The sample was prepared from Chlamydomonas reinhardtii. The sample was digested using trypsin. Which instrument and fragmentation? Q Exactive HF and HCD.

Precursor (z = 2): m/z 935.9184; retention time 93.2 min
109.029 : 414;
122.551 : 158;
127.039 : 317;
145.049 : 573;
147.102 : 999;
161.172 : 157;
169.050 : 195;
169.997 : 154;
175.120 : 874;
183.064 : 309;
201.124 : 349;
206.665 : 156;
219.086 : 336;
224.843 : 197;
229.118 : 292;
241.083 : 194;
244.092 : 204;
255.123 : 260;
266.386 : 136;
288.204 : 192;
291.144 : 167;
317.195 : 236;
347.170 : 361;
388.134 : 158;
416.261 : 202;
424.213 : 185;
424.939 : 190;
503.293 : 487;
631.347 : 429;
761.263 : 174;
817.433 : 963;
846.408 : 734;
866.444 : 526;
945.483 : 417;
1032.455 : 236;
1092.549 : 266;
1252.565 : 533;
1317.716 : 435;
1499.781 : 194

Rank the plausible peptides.
VEDQM[+15.9949]C[+57.0215]FQWQSQLR, 99%

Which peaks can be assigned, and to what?
175.120: y1
288.204: y2
416.261: y3
503.293: y4
631.347: y5
817.433: y6
945.483: y7
1092.549: y8
1252.565: y9
229.118: b2
761.263: b6-18
201.124: a2